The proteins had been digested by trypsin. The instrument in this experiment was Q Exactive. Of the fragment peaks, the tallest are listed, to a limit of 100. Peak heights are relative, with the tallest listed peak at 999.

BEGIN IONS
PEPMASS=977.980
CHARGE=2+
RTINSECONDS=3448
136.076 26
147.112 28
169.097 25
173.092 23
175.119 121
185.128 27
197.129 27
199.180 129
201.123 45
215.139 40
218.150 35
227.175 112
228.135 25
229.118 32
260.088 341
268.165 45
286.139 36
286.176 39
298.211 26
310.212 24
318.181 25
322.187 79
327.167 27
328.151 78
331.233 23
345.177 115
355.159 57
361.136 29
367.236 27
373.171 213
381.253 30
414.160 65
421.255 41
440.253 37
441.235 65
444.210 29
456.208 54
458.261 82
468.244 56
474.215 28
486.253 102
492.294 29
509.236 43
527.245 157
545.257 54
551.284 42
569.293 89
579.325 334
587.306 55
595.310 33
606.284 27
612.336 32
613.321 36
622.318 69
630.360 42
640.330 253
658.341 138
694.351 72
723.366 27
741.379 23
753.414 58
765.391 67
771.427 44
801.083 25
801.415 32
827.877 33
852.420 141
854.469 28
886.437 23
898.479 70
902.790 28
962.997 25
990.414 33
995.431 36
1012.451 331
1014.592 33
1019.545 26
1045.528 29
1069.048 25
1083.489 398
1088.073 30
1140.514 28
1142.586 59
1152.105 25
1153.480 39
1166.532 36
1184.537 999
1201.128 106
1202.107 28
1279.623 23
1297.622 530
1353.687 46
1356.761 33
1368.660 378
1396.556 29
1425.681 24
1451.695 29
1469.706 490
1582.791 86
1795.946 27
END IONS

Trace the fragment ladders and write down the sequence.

The precursor at m/z 977.980, charge 2+, has a neutral mass of 1953.945 Da.

y ladder from the C-terminus, baseline water + proton = 19.018:
y1 175.119: +156.101 = R
y2 322.187: +147.068 = F
y3 421.255: +99.068 = V
y4 492.294: +71.039 = A
y5 579.325: +87.031 = S
y6 694.351: +115.026 = D
y7 765.391: +71.040 = A
y8 852.420: +87.029 = S
y9 1012.451: +160.031 = C(+57.02)
y10 1083.489: +71.038 = A
y11 1184.537: +101.048 = T
y12 1297.622: +113.085 = L/I
y13 1368.660: +71.038 = A
y14 1469.706: +101.046 = T
y15 1582.791: +113.085 = L/I
From the final y ion to the full peptide (MH+): 372.16 = tentatively W + W

b ladder from the N-terminus, baseline proton = 1.007:
b ion 260.088: +259.081 = a gap, perhaps C(+57.02) + V, or M + Q
b ion 373.171: +113.083 = L/I
b ion 486.253: +113.082 = L/I
b ion 587.306: +101.053 = T
b ion 658.341: +71.035 = A
b ion 771.427: +113.086 = L/I

Reading, N- to C-terminus: [259.081 Da]LLTALTAC(+57.02)SADSAVFR (unresolved stretches are given as masses). I and L are not distinguished.

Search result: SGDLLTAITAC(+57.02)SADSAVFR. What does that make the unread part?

259.081: SGD, 259.080 by calculation
Calculated mass 1953.947 Da; observed 1953.945 Da.

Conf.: 99%
Fragment ions:
1184.54	y11
1297.62	y12
1469.71	y14
1083.49	y10
1368.66	y13
260.09	b3
579.33	y5
1012.45	y9
640.33	b7-H2O
373.17	b4
852.42	y8
658.34	b7
199.18	int. LL-CO
175.12	y1
345.18	a4
227.18	int. LL
486.25	b5
569.29	b6-H2O
1582.79	y15
458.26	a5
322.19	y2
694.35	y6
765.39	y7
753.41	b8-H2O
355.16	b4-H2O
468.24	b5-H2O
587.31	b6
268.17	int. LTA-H2O
201.12	int. DL-CO
771.43	b8
421.26	y3
215.14	int. LT
286.18	int. LTA
1166.53	y11-H2O
995.43	y9-NH3
286.14	int. GDL
229.12	int. DL
492.29	y4
1451.70	y14-H2O
361.14	int. SADS
854.47	b9-H2O
185.13	int. AI
197.13	int. LT-H2O
318.18	int. AVF
173.09	int. TA